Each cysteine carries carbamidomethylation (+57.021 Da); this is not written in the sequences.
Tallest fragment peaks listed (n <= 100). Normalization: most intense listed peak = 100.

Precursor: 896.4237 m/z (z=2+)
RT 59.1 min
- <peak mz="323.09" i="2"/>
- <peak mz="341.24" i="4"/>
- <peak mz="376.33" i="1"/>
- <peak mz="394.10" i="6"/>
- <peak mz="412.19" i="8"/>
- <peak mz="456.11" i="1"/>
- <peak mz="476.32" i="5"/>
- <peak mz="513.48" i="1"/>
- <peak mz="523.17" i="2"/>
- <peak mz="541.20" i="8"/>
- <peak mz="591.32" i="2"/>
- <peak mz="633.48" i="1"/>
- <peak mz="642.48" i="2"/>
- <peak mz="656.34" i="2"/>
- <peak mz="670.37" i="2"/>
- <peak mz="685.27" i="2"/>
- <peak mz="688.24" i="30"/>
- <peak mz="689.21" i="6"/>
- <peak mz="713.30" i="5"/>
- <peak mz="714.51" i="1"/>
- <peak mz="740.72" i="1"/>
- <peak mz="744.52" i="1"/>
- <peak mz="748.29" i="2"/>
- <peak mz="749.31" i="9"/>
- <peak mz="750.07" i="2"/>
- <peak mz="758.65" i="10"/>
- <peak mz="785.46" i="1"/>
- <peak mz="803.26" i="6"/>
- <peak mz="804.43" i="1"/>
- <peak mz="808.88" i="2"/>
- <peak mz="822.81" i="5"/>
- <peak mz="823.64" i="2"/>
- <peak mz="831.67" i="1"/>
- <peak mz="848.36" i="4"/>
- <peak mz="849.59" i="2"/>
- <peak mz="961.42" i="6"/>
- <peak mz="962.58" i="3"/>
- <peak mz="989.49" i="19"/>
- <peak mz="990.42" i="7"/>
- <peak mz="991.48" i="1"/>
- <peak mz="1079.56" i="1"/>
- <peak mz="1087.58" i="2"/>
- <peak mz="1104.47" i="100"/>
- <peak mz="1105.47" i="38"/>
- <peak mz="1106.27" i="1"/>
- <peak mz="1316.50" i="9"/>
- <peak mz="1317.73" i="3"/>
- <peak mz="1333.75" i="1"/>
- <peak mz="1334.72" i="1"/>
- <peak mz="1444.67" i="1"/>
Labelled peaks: 476.32 y(4) | 688.24 y(6) +PD | 803.26 y(7) +D | 713.30 b(6) | 989.49 b(8) +YI | 1104.47 b(9) +D | 1316.50 b(11) +PD | 1444.67 b(12) +K | 758.65 b(13) 2+ +A | 822.81 b(14) 2+ +E | 670.37 y(6)-H2O | 1087.58 b(9)-NH3 | 749.31 b(13)-H2O 2+ | 685.27 a(6) | 848.36 a(7) | 961.42 a(8) | 689.21 y(6) isotope | 804.43 y(7) isotope | 990.42 b(8) isotope | 1105.47 b(9) isotope
Match: LQDREAYIDPDKAEE (99%)
Modified residues: none; Formula: C76H118N20O30; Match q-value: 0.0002; Protein match: Heat shock protein sti1 homolog (sti1, Q9USI5); Organism: Schizosaccharomyces pombe

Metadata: Species sampled: Schizosaccharomyces pombe OY26. Protease used: Glu-C. The fragmentation method was CID, and the measurements were made on LTQ Orbitrap Elite. The fragment scans are low resolution (about ±0.5 m/z).